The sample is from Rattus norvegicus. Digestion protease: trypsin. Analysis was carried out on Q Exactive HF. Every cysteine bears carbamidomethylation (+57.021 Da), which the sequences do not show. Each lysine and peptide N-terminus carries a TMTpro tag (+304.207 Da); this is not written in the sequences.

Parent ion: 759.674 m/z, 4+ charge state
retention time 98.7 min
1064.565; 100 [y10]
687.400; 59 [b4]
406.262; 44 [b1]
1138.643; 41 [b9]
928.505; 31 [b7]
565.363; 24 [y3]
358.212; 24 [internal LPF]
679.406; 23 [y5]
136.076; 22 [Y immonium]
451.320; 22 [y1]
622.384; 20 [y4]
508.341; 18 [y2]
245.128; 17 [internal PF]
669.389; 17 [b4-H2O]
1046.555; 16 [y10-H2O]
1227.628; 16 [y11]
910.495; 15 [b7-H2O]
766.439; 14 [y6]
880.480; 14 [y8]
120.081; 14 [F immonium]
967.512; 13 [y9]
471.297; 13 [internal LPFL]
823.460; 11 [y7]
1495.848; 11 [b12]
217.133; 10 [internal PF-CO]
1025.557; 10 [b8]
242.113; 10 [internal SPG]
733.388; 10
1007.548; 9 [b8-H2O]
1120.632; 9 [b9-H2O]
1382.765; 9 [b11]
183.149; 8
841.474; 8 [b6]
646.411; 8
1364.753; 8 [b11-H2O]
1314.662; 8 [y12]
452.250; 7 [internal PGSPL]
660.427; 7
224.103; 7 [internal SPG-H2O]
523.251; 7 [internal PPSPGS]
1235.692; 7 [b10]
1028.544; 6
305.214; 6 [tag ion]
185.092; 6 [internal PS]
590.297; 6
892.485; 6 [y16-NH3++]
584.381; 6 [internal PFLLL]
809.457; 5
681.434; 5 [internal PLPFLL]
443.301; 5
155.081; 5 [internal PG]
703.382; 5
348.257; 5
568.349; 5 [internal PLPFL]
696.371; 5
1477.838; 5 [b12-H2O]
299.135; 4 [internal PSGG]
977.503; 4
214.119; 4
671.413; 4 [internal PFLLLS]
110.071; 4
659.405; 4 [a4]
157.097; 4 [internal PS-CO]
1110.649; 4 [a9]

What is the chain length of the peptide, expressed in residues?
26 residues long.

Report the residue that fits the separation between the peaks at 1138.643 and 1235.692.
The spacing of 97.049 matches proline (P), whose residue mass is 97.053.

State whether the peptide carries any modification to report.
Nope.

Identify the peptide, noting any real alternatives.
TPPSPGSPLPFLLLSYPSGGSGGGGK (prob. 99%)

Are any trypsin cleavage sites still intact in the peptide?
None present.

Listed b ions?
b1, b4, b6, b7, b8, b9, b10, b11 and b12.

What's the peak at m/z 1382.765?
That peak, m/z 1382.765, is b11: the first 11 residues (TPPSPGSPLPF), charge 1+.

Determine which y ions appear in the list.
y1, y2, y3, y4, y5, y6, y7, y8, y9, y10, y11 and y12.